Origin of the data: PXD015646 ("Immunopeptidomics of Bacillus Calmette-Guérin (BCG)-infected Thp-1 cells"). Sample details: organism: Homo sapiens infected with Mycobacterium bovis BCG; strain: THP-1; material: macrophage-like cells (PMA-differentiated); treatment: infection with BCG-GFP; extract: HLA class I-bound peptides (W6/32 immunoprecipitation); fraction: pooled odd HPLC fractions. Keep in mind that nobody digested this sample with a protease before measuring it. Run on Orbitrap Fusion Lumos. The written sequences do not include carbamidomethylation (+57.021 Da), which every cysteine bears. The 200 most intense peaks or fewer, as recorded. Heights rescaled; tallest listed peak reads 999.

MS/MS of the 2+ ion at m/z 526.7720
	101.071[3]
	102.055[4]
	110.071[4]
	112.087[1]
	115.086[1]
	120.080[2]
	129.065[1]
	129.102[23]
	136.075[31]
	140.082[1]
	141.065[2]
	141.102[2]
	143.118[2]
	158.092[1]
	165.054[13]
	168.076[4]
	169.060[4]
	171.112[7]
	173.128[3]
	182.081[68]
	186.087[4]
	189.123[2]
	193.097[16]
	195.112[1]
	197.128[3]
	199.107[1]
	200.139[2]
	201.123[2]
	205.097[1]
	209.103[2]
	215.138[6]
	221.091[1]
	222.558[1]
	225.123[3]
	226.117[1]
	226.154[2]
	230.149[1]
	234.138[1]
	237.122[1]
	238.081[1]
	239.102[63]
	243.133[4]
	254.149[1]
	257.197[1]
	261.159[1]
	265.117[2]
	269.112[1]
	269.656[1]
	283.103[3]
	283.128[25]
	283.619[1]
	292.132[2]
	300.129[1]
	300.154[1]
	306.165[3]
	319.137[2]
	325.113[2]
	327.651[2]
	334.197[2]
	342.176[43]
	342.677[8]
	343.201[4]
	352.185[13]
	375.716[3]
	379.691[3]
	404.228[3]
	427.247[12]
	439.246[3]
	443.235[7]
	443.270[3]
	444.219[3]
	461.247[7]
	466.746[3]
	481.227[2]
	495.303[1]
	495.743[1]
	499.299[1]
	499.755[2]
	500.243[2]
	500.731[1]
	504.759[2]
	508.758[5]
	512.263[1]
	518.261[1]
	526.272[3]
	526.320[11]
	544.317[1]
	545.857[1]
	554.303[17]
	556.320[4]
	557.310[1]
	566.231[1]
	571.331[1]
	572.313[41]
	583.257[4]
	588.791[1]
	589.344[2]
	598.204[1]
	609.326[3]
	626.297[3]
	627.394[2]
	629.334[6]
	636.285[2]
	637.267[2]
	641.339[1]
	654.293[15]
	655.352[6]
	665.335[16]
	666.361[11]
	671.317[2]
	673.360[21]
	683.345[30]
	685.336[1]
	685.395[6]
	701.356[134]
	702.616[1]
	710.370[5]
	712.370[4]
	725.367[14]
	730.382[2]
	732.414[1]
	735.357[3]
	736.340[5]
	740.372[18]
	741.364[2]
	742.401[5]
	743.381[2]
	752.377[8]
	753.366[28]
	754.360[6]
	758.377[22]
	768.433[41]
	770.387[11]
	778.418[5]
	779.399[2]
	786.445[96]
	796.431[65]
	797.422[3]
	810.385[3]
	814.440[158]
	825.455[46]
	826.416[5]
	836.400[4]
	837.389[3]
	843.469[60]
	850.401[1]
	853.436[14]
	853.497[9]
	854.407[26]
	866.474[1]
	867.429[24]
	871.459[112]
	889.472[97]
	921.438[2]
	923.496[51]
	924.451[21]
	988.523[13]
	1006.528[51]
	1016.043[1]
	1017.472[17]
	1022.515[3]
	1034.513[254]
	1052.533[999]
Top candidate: EGRTKELGY
ID confidence: leaning, 80%
Also possible: SVTRAGEIGY (doubtful, 20%)
Neutral mass: 1051.529 Da
Annotation under the best match: a1 (102.055) | immonium R-NH3 (112.087) | immonium Y (136.075) | b2-H2O (169.060) | y1 (182.081) | y2-H2O (221.091) | y2 (239.102) | ELG internal (300.154) | b6-H2O^2 (342.176) | b6-H2O^2 iso1 (342.677) | y3 (352.185) | GRTK internal (443.270) | b4 (444.219) | y4 (481.227) | parent-NH3^2 (518.261) | a5 (544.317) | b5-H2O (554.303) | b5 (572.313) | y5 (609.326) | a6 (673.360) | b6-H2O (683.345) | b6 (701.356) | y6 (710.370) | a7 (786.445) | b7-H2O (796.431) | b7 (814.440) | a8 (843.469) | y7 (866.474) | b8 (871.459) | y8 (923.496) | parent (1052.533)
Looks chimeric with: QGNSGRAVTY/2 at m/z 526.76, with b2 (186.087) | y2 (283.128) | b3 (300.129) | b7 (671.317) | b8 (770.387) | y8 (867.429) | y9 (924.451)